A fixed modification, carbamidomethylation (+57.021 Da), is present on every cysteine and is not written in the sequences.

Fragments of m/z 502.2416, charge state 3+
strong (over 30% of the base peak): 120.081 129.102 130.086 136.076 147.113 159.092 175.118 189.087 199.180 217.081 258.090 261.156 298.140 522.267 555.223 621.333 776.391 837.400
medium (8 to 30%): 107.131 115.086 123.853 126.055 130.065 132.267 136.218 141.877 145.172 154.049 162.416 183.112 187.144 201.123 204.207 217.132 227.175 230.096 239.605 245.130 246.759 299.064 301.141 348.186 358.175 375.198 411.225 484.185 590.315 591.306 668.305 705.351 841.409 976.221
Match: PCPEAISEVFNNK
ID confidence: 0.99
Modifications: only the fixed ones | Formula: C65H101N17O22S | Calculated monoisotopic mass: 1503.7028 Da | Error: +0.1 ppm | Backbone bonds with an ion: 9 of 12 | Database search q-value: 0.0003 | Precursor neutral mass: 1503.703 Da | Residues whose order the peaks leave open: P1-C2, P3-E4, S7-E8
Assigned peaks:
y1	147.113
y2	261.156
y3	375.198
y4	522.267
y5	621.333
y7	837.400
b2	258.090
b4	484.185
b5	555.223
b6	668.305
y1-18	129.102
y1-17	130.086
y3-17	358.175
a2	230.096
internal-PEA	298.140
internal-PEAI	411.225
immonium F	120.081

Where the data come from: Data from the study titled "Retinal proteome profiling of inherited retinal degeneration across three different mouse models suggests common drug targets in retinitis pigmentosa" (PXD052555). organism=Mus musculus. The sample: material: retina; genotype: Pde6b rd10 homozygous; health: retinitis pigmentosa model; time: postnatal day 38; setting: dark rearing to postnatal day 28, then cyclic light rearing for 9 days; sex: male. Digestion enzyme: trypsin. The fragmentation method was HCD, and the measurements were made on Q Exactive.